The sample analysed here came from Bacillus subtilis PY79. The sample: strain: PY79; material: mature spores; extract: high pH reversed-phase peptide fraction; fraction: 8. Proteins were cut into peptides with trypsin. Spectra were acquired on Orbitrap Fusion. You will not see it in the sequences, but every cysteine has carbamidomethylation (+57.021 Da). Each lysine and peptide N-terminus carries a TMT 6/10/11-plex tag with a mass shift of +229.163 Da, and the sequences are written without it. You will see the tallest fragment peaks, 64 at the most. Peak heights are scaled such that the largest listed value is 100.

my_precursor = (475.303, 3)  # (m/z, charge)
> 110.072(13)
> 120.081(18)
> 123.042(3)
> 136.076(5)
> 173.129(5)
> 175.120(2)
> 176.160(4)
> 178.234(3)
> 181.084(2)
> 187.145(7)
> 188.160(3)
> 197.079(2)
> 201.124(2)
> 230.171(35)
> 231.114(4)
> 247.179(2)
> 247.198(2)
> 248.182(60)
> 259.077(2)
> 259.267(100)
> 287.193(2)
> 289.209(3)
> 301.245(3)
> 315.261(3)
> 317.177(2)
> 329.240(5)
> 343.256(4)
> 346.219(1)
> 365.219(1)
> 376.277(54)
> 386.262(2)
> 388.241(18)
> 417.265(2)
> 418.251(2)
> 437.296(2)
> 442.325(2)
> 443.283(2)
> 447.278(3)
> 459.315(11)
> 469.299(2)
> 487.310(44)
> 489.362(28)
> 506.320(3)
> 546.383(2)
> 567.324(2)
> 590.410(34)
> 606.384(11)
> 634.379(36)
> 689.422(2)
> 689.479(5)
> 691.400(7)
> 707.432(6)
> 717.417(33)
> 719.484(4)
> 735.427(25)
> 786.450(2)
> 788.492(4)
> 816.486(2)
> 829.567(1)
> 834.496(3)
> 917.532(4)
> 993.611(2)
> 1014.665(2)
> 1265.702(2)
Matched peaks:
| m/z | ion |
|---|---|
| 376.277 | y1+ |
| 489.362 | y2+ |
| 590.410 | y3+ |
| 689.479 | y4+ |
| 469.299 | y6++ |
| 287.193 | b1+ |
| 388.241 | b2+ |
| 487.310 | b3+ |
| 634.379 | b4+ |
| 735.427 | b5+ |
| 834.496 | b6+ |
| 717.417 | b5-H2O+ |
| 816.486 | b6-H2O+ |
| 917.532 | b7-H2O+ |
| 459.315 | a3+ |
| 606.384 | a4+ |
| 707.432 | a5+ |
| 173.129 | int(TV-CO) |
| 201.124 | int(TV) |
| 120.081 | immonium F |
| 230.171 | cleaved tag |
ID: GTVFTVTLK
Match confidence: very strong, 99%
Could also be: none
Mods: only the fixed ones | Elemental formula: C61[13C]8H116N12[15N]2O17 | Calculated mass: 1422.8852 Da | Share of listed intensity explained: 57% | Bond coverage: 8 of 8 | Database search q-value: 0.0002 | Neutral mass: 1422.887 Da | Residues the ladder does not order: none